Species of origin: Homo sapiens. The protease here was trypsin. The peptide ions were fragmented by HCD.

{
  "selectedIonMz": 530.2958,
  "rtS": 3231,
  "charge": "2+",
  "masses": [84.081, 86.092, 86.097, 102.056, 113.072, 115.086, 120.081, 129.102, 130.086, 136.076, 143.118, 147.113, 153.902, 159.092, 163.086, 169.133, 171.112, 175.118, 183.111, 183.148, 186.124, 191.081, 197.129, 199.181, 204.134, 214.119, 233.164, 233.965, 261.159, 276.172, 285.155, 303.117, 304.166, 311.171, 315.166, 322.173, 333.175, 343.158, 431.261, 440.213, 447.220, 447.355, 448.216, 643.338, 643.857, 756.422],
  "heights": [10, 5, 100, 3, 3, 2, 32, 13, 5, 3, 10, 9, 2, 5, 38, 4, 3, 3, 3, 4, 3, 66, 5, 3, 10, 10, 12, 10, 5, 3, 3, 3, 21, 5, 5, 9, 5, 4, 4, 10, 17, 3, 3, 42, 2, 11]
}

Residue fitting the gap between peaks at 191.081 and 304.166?
gap=113.085; residue=leucine or isoleucine (L/I); residue mass=113.084

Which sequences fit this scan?
  [Carbamyl]-FILPVNEGK (99%)

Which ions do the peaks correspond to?
86.10 [imm L/I]; 191.08 [b_1]; 643.34 [y_6]; 163.09 [a_1]; 120.08 [imm F]; 304.17 [b_2]; 447.22 [y_4]; 129.10 [y_1-H2O]; 756.42 [y_7]; 204.13 [y_2]; 84.08 [imm K-NH3]; 214.12 [VN internal]; 440.21 [PVNE internal]; 322.17 [y_6++]; 147.11 [y_1]; 197.13 [PV internal]; 333.18 [y_3]; 315.17 [y_3-H2O]; 311.17 [PVN internal]; 130.09 [y_1-NH3]; 169.13 [PV-CO internal]; 343.16 [VNE internal]; 186.12 [y_2-H2O]; 276.17 [a_2]; 102.06 [imm E]

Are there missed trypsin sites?
Zero missed sites.

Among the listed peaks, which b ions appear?
b1 and b2.